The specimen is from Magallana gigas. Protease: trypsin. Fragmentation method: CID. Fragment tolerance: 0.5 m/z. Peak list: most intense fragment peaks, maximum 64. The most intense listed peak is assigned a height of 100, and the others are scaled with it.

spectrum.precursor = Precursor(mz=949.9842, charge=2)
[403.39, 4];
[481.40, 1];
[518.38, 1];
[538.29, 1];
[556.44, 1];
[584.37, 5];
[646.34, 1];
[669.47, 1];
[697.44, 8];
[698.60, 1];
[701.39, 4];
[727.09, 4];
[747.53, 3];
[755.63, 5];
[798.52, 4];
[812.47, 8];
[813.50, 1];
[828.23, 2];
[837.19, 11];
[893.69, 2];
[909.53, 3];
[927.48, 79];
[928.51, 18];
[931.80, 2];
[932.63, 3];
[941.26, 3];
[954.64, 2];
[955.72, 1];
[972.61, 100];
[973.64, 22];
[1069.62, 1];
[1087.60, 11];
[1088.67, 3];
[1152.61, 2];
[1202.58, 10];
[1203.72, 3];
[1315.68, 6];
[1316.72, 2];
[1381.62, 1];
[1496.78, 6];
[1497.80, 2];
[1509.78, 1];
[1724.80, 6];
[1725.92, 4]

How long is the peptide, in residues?
16 residues long.

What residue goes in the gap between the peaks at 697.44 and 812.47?
A difference of 115.03 is observed; it matches aspartate (D), residue mass 115.03.

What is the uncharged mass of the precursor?
1897.954 Da, which is the difference m/z − 1.00728 multiplied by 2.

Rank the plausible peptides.
ILYGHIDDPKTQDIDR
P(correct): 99%

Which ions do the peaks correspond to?
403.39 -> y3 | 518.38 -> y4 | 646.34 -> y5 | 747.53 -> y6 | 972.61 -> y8 | 1087.60 -> y9 | 1202.58 -> y10 | 1315.68 -> y11 | 727.09 -> y12++ | 755.63 -> y13++ | 837.19 -> y14++ | 584.37 -> b5 | 697.44 -> b6 | 812.47 -> b7 | 927.48 -> b8 | 1152.61 -> b10 | 1496.78 -> b13 | 1724.80 -> b15 | 909.53 -> b8-H2O | 941.26 -> prec-H2O++ | 698.60 -> b6 13C | 813.50 -> b7 13C | 928.51 -> b8 13C | 973.64 -> y8 13C | 1088.67 -> y9 13C | 1203.72 -> y10 13C | 1316.72 -> y11 13C | 1497.80 -> b13 13C | 1725.92 -> b15 13C